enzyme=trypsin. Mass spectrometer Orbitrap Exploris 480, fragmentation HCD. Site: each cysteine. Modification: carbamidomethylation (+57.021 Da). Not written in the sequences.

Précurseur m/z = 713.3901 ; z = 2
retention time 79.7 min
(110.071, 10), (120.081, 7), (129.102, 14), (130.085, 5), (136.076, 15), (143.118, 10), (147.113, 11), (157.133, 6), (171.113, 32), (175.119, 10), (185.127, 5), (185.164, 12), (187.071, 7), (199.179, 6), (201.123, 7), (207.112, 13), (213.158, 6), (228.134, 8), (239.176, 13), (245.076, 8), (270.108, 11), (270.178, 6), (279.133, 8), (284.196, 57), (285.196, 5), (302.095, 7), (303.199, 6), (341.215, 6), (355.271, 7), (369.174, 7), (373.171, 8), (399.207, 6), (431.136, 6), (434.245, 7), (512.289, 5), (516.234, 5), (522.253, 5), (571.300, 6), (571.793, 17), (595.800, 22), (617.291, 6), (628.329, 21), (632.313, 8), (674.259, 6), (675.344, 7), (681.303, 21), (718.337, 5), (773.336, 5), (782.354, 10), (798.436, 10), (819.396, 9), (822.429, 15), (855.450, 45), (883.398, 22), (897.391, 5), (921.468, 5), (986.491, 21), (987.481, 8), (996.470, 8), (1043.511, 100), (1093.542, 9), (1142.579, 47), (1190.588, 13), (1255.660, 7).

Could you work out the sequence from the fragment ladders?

From precursor m/z 713.3901 and charge 2+, the neutral mass comes to 1424.766 Da.

Start at 19.018 (water plus a proton) and follow the y series from the C-terminus:
y1 147.113: +128.095 = K
y ion 303.199: +156.086 = tentatively R, or G + V, order unknown
y ion 434.245: +131.046 = M
y ion 571.300: +137.055 = H
y ion 628.329: +57.029 = G
y ion 798.436: +170.107 = tentatively A + V, or G + L/I, order unknown
y ion 855.450: +57.014 = G
y ion 986.491: +131.041 = M
y ion 1043.511: +57.020 = G
y ion 1142.579: +99.068 = V
y ion 1255.660: +113.081 = L/I
Subtracting the last y ion from MH+: 170.11 = tentatively A + V, or G + L/I, order unknown

Reading the b ions from the N-terminus, with a proton (1.007) as the start:
b2 171.113: +170.106 = tentatively A + V, or G + L/I, order unknown
b3 284.196: +113.083 = L/I

Result: <170.106>LVGMG<170.107>GHM<156.086>K, incomplete where a mass is shown. I and L are not distinguished.

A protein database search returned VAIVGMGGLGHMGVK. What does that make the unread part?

VA accounts for the 170.106 gap (calc. 170.106).
GL accounts for the 170.107 gap (calc. 170.106).
GV accounts for the 156.086 gap (calc. 156.090).
Peptide mass: 1424.763 Da (calculated).

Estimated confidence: confident, 99%
Fragment ions:
| m/z | ion |
|---|---|
| 110.071 | imm H |
| 129.102 | y1-H2O |
| 130.085 | y1-NH3 |
| 143.118 | a2 |
| 147.113 | y1 |
| 157.133 | internal AI-CO |
| 171.113 | b2 |
| 185.127 | internal AI |
| 185.164 | internal IV-CO |
| 213.158 | internal IV |
| 228.134 | internal GGL |
| 284.196 | b3 |
| 303.199 | y3 |
| 341.215 | internal AIVG |
| 434.245 | y4 |
| 522.253 | y11++ |
| 571.300 | y5 |
| 571.793 | y12++ |
| 628.329 | y6 |
| 798.436 | y8 |
| 855.450 | y9 |
| 986.491 | y10 |
| 1043.511 | y11 |
| 1142.579 | y12 |
| 1255.660 | y13 |